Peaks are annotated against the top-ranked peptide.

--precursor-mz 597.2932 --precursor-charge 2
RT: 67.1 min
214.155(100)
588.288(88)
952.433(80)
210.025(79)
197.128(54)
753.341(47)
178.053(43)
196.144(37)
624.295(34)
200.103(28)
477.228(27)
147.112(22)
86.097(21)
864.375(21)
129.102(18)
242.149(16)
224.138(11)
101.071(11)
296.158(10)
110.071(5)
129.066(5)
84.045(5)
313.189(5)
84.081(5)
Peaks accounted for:
mz,ion
84.045,immonium E-H2O
84.081,immonium K-NH3
86.097,immonium L/I
101.071,a1
129.102,y1-H2O
147.112,y1
200.103,int AQ
214.155,a2
224.138,b2-H2O
242.149,b2
296.158,b3-NH3
313.189,b3
477.228,y4
588.288,prec-H2O^2
624.295,y5
753.341,y6
864.375,y7-NH3
952.433,y8
Match: QIAQEFSNEK (secure)
Modifications: none
Elemental formula: C51H80N14O19
Calculated monoisotopic mass: 1192.5724 Da
Precursor mass error: -0.5 ppm
Matched intensity: 71%
Backbone bonds with an ion: 6 of 9
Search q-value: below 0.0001
Measured neutral mass: 1192.572 Da

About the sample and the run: Species sampled: Pseudomonas putida KT2440. Conditions of this sample: strain: PaW85 (KT2440 isogenic); material: whole cells; genotype: wild type; medium: M9 glucose + casamino acids; time: mid-log phase. For digestion, trypsin was used. What were the spectra measured on? LTQ Orbitrap XL.